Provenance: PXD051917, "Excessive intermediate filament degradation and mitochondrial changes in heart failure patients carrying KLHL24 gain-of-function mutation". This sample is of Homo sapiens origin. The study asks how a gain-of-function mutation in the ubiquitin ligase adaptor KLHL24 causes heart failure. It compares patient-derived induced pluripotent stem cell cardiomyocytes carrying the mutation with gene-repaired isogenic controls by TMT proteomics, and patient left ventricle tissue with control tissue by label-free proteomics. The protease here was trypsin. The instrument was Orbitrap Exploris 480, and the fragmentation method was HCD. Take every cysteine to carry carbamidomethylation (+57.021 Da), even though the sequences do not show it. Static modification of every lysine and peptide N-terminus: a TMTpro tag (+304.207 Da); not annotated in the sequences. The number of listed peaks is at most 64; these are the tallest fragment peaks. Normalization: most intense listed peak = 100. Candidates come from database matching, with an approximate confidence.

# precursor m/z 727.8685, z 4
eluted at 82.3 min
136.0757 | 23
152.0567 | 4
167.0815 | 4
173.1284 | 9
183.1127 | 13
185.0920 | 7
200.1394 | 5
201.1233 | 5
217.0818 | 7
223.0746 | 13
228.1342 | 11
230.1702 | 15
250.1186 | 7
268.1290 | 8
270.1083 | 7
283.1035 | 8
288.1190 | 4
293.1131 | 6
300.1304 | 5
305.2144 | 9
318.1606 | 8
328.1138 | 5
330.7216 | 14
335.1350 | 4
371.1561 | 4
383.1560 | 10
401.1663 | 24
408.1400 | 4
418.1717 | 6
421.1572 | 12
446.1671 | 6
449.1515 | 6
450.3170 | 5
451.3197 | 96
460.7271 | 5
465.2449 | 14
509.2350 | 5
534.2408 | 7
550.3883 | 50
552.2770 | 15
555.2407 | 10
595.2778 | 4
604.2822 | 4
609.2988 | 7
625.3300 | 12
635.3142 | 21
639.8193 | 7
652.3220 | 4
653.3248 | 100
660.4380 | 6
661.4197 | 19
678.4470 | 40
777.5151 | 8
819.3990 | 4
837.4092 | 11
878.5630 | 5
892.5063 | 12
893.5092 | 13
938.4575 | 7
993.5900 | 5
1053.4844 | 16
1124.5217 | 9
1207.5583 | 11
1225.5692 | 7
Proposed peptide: CSTPSTDATVQGNYEDTVQVK, probability 0.99
Modified residues: only the fixed ones | Molecular formula: C110[13C]14H200N28[15N]4O45S | Calculated mass: 2907.4417 Da | Error: +1.1 ppm | Matched intensity: 74% | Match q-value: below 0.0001 | Protein's organism: Homo sapiens | Measured neutral mass: 2907.445 Da
Ion assignments:
| m/z | ion |
|---|---|
| 451.3197 | y_1 |
| 550.3883 | y_2 |
| 678.4470 | y_3 |
| 777.5151 | y_4 |
| 878.5630 | y_5 |
| 993.5900 | y_6 |
| 465.2449 | b_1 |
| 552.2770 | b_2 |
| 653.3248 | b_3 |
| 837.4092 | b_5 |
| 938.4575 | b_6 |
| 1053.4844 | b_7 |
| 1124.5217 | b_8 |
| 1225.5692 | b_9 |
| 660.4380 | y_3-H2O |
| 661.4197 | y_3-NH3 |
| 635.3142 | b_3-H2O |
| 819.3990 | b_5-H2O |
| 1207.5583 | b_9-H2O |
| 625.3300 | a_3 |
| 167.0815 | internal-PS-H2O |
| 173.1284 | internal-TV-CO |
| 183.1127 | internal-TV-H2O |
| 185.0920 | internal-PS |
| 200.1394 | internal-VQ-CO |
| 201.1233 | internal-TV |
| 217.0818 | internal-TD |
| 228.1342 | internal-VQ |
| 270.1083 | internal-TDA-H2O |
| 288.1190 | internal-TDA |
| 293.1131 | internal-YE |
| 300.1304 | internal-QGN |
| 335.1350 | internal-GNY |
| 401.1663 | internal-PSTD |
| 408.1400 | internal-YED |
| 136.0757 | imm(Y) |
| 305.2144 | tag ion |